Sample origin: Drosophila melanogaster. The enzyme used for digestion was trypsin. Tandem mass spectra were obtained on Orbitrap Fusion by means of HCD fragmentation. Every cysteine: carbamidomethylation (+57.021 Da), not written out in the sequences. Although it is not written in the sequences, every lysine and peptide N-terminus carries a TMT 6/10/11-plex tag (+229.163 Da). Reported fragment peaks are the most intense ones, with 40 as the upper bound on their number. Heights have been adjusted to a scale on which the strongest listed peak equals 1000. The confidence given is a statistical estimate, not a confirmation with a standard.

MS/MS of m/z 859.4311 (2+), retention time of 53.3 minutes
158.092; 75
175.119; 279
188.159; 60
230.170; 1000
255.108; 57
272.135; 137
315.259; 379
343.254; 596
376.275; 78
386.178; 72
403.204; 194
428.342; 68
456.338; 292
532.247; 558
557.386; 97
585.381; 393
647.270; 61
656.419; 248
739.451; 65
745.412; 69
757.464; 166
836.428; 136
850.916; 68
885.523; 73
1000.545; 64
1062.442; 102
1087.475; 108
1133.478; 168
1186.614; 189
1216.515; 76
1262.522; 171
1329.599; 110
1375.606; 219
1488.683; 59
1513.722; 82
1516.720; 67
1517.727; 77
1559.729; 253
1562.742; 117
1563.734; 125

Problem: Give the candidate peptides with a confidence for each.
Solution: LLEATQS(+27.99)ADENNR (good, 90%)

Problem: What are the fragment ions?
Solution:
mz,ion
158.092,y1-NH3
175.119,y1
230.170,intact tag
272.135,y2-NH3
315.259,a1
343.254,b1
386.178,y3-NH3
403.204,y3
428.342,a2
456.338,b2
532.247,y4
557.386,a3
585.381,b3
647.270,y5
656.419,b4
739.451,b5-H2O
757.464,b5
850.916,parent-NH3++
885.523,b6
1000.545,b7
1062.442,y9
1133.478,y10
1186.614,b9
1262.522,y11
1375.606,y12

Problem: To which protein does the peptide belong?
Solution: Tropomyosin-2 (Tm2, P09491), residues 113 to 125.

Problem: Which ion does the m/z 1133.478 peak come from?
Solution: The identity of the m/z 1133.478 peak is y10: the last 10 residues (ATQSADENNR), charge 1+.